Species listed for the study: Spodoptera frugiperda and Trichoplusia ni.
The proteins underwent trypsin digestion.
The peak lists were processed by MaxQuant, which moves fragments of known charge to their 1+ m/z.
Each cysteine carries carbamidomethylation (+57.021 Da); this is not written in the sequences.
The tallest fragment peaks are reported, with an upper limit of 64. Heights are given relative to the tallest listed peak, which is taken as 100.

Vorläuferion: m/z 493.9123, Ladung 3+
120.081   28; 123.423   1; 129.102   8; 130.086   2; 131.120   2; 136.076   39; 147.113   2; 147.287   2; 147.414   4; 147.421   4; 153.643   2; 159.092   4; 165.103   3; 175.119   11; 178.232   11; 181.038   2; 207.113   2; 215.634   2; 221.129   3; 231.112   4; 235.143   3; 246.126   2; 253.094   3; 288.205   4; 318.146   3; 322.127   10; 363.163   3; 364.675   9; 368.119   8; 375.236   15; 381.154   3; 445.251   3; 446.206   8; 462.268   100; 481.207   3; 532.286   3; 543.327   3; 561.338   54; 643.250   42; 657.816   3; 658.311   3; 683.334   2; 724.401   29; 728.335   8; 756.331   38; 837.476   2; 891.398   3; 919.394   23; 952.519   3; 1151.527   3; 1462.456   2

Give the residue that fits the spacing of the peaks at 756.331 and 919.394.
Here the gap is 163.063, a match for tyrosine (Y) with its residue mass of 163.063.

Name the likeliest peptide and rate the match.
FQDHDIYVSSIR
Est. probability: 99%

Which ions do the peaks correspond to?
imm F	120.081
imm Y	136.076
y1	175.119
internal-DH	253.094
y2	288.205
b5^2	322.127
a3	363.163
internal-DHD	368.119
y3	375.236
internal-QDH	381.154
y4	462.268
internal-DHDI	481.207
y5-H2O	543.327
y5	561.338
b5	643.250
y11-NH3^2	658.311
y6	724.401
a6	728.335
b6	756.331
y7	837.476
a7	891.398
b7	919.394
y8	952.519

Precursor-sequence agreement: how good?
The calculated m/z is 493.9124, so the error is -0.2 ppm.

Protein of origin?
Nuclear RNA export factor 1 (LOC113495664, A0A7E5VQ76, Trichoplusia ni), residues 307 to 318.

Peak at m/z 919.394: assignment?
The peak at m/z 919.394 comes from b7, that is, the first 7 residues (FQDHDIY), charge 1+.

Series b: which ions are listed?
b5, b6 and b7.